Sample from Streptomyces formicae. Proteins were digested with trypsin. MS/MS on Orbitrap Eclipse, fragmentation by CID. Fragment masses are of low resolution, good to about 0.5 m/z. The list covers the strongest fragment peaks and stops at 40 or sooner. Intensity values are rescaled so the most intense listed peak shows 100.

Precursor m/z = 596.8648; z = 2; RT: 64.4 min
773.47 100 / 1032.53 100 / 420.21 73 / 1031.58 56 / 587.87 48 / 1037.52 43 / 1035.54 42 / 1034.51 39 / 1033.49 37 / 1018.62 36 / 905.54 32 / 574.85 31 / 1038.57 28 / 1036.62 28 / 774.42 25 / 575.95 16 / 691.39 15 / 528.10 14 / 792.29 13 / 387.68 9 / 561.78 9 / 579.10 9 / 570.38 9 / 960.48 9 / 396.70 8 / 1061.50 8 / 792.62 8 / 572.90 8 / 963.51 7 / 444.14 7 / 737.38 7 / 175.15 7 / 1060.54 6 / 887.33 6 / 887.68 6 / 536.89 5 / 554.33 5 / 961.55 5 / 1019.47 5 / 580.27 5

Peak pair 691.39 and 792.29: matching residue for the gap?
Measured gap 100.90 versus residue mass 101.05: a match to threonine (T).

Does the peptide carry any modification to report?
Yes. Reportable: a TMTpro tag on the N-terminus.

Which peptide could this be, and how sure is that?
- [TMTpro]-DTGLTIIR, 98%

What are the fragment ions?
{"773.47": "y7", "420.21": "b1", "587.87": "p-H2O^2+", "1018.62": "b7", "905.54": "b6", "691.39": "b4", "792.29": "b5", "387.68": "y7^2+", "175.15": "y1", "887.68": "b6-H2O", "1019.47": "b7 isotope"}

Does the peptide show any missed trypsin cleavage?
Zero missed sites.

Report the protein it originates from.
Desferrioxamine E biosynthesis protein DesD, Siderophore synthetase superfamily, group C, Siderophore synthetase component, ligase (KY5_2924, A0A291Q8I5), residues 330 to 337.

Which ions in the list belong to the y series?
y1 and y7.